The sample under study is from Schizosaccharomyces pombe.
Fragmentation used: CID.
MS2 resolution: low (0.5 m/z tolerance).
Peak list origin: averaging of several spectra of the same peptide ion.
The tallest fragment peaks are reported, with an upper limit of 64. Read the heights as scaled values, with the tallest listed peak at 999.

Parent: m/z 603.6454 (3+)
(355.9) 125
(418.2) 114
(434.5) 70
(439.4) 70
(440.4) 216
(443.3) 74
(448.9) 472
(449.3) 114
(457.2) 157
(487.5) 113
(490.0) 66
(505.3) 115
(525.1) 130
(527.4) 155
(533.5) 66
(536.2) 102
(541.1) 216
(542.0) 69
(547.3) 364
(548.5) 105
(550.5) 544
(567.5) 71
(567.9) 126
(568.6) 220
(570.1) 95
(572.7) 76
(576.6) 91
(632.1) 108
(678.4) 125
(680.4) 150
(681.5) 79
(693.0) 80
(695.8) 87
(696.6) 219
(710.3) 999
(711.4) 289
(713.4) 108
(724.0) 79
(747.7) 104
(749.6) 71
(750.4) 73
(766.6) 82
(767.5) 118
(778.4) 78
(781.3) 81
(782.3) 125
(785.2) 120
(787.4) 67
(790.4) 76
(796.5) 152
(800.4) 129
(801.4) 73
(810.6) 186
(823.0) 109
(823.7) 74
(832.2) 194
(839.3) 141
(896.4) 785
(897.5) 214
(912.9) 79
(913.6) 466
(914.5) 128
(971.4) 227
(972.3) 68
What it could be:
* KPWTAESLWYETVAK: secure
Mods: none
Explained intensity: 57%
Source protein: Small ribosomal subunit protein mS23 (rsm25, O42911)
Location: 19-33
Order not shown by the fragments: K1-E6, T12-V13, A14-K15
Assignments:
(355.9) 125 <y6^2+>
(418.2) 114 <y4>
(434.5) 70 <?>
(439.4) 70 <?>
(440.4) 216 <?>
(443.3) 74 <?>
(448.9) 472 <y7^2+>
(449.3) 114 <?>
(457.2) 157 <b8^2+>
(487.5) 113 <?>
(490.0) 66 <?>
(505.3) 115 <y8^2+>
(525.1) 130 <?>
(527.4) 155 <?>
(533.5) 66 <?>
(536.2) 102 <?>
(541.1) 216 <?>
(542.0) 69 <?>
(547.3) 364 <y5>
(548.5) 105 <?>
(550.5) 544 <b9^2+>
(567.5) 71 <?>
(567.9) 126 <?>
(568.6) 220 <?>
(570.1) 95 <?>
(572.7) 76 <?>
(576.6) 91 <?>
(632.1) 108 <b10^2+>
(678.4) 125 <?>
(680.4) 150 <?>
(681.5) 79 <?>
(693.0) 80 <?>
(695.8) 87 <?>
(696.6) 219 <b11^2+>
(710.3) 999 <y6>
(711.4) 289 <y6 isotope>
(713.4) 108 <b6>
(724.0) 79 <?>
(747.7) 104 <?>
(749.6) 71 <?>
(750.4) 73 <?>
(766.6) 82 <?>
(767.5) 118 <?>
(778.4) 78 <?>
(781.3) 81 <?>
(782.3) 125 <?>
(785.2) 120 <?>
(787.4) 67 <b13-H2O^2+>
(790.4) 76 <?>
(796.5) 152 <b13^2+>
(800.4) 129 <b7>
(801.4) 73 <b7 isotope>
(810.6) 186 <?>
(823.0) 109 <b14-H2O^2+>
(823.7) 74 <?>
(832.2) 194 <b14^2+ or y14-H2O^2+>
(839.3) 141 <?>
(896.4) 785 <y7>
(897.5) 214 <y7 isotope>
(912.9) 79 <?>
(913.6) 466 <b8>
(914.5) 128 <b8 isotope>
(971.4) 227 <?>
(972.3) 68 <?>